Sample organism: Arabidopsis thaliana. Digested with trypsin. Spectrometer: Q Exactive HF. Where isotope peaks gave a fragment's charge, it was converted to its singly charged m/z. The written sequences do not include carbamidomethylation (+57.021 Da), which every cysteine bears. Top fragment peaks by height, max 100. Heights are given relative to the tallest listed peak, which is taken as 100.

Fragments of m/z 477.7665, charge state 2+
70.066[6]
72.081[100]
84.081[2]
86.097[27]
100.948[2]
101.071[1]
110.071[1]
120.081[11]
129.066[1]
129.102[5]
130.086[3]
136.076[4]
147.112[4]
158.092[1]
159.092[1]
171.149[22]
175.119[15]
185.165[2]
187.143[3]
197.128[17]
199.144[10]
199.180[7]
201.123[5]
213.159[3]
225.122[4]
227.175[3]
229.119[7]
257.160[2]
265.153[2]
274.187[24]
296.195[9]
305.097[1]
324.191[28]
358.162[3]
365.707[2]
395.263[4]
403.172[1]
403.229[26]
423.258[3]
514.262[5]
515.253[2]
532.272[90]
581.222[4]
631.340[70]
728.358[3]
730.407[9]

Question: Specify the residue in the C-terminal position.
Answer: That is arginine (R).

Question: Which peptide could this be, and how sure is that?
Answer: {"[Gln->pyro-Glu]-QIVVEEVR": "99%"}

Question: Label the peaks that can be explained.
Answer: 72.08 Imm-V, 86.10 Imm-L/I, 101.07 Imm-Q, 158.09 y1-NH3, 171.15 int VV-CO, 175.12 y1, 185.17 int IV-CO, 197.13 a2, 199.14 int VV, 201.12 int VE-CO, 213.16 int IV, 225.12 b2, 229.12 int VE, 257.16 y2-NH3, 274.19 y2, 296.20 a3, 324.19 b3, 358.16 int VEE, 365.71 y6^2, 395.26 a4, 403.23 y3, 423.26 b4, 514.26 y4-H2O, 532.27 y4, 631.34 y5, 730.41 y6

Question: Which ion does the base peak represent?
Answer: m/z 72.081: Imm-V, the immonium ion of valine.

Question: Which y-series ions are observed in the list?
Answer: y1, y2, y3, y4, y5 and y6.